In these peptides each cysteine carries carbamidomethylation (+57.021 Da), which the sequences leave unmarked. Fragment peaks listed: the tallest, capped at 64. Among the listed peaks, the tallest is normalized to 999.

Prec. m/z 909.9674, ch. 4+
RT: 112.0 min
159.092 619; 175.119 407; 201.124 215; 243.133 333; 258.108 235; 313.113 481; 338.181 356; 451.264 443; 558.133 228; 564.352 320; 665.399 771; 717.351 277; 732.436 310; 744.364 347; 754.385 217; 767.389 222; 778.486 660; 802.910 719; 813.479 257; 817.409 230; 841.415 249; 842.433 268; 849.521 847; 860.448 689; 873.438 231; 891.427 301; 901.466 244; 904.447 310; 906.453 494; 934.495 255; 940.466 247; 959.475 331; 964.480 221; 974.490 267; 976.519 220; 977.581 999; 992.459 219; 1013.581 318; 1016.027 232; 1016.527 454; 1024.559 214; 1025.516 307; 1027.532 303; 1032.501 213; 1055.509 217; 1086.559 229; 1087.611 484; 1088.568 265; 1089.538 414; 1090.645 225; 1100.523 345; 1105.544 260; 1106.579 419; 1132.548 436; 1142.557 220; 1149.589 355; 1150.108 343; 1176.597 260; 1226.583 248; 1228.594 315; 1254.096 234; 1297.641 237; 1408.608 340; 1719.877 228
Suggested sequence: TGKQEEAFTLAQEVAALEPTDDNSLQALTILYR at M+1
How sure: fairly high
PTMs: none
Calculated mass: 3634.8366 Da
Explained intensity: 39%
Cleavages seen: 16 of 32
Protein match: N-alpha-acetyltransferase 25, NatB auxiliary subunit (NAA25, Q14CX7)
Protein positions: 58-90
Taxon: Homo sapiens
Measured neutral mass: 3635.840 Da (M+1 peak)
Annotation: 175.12 -> y1 | 338.18 -> y2 | 451.26 -> y3 | 564.35 -> y4 | 665.40 -> y5 | 717.35 -> b13++ | 744.36 -> b7 | 778.49 -> y6 | 802.91 -> y14-H2O++ | 849.52 -> y7 | 860.45 -> y15++ | 891.43 -> b8 | 964.48 -> a9 | 977.58 -> y8 | 992.46 -> b9 | 1090.65 -> y9 | 1105.54 -> b10 | 1176.60 -> b11 | 1719.88 -> y15

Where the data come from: This sample is of Homo sapiens origin. The sample: strain: NB4; material: cells; medium: RPMI-1640; method: label-free nanoLC-MS/MS, Q Exactive, Top10 HCD. Protein digestion was performed with trypsin. These are HCD spectra.